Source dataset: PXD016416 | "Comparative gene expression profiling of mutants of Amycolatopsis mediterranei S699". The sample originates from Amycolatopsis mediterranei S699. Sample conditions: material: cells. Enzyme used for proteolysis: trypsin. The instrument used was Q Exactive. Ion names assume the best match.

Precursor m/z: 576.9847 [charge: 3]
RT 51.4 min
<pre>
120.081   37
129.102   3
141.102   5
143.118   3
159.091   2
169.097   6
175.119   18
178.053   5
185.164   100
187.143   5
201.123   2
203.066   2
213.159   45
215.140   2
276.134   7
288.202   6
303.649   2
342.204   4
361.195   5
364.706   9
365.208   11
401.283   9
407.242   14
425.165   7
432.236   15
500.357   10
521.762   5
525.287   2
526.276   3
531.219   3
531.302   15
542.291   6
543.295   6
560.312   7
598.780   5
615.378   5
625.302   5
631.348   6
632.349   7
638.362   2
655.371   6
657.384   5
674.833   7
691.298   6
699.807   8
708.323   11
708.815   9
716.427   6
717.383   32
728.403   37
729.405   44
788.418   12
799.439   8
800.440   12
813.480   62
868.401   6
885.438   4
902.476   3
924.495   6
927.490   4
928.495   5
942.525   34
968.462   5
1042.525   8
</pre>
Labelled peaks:
- 175.12: y1+
- 560.31: y5+
- 631.35: y6+
- 728.40: y7+
- 364.71: y7++
- 799.44: y8+
- 927.49: y9+
- 201.12: b2+
- 542.29: b6+
- 655.37: b7+
- 543.30: y5-NH3+
- 120.08: immonium F
Peptide: LSQAAALFQAPASQVAR
Confidence: firm, 99%
Modified residues: none | Molecular formula: C76H125N23O23 | Theoretical neutral mass: 1727.9319 Da | Precursor mass error: +0.2 ppm | Share of listed intensity explained: 20% | Backbone bonds with an ion: 9 of 16 | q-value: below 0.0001 | From protein: Large ribosomal subunit protein uL10 (rplJ, A0A9R0U627) | Taxon: Amycolatopsis mediterranei | Precursor neutral mass: 1727.932 Da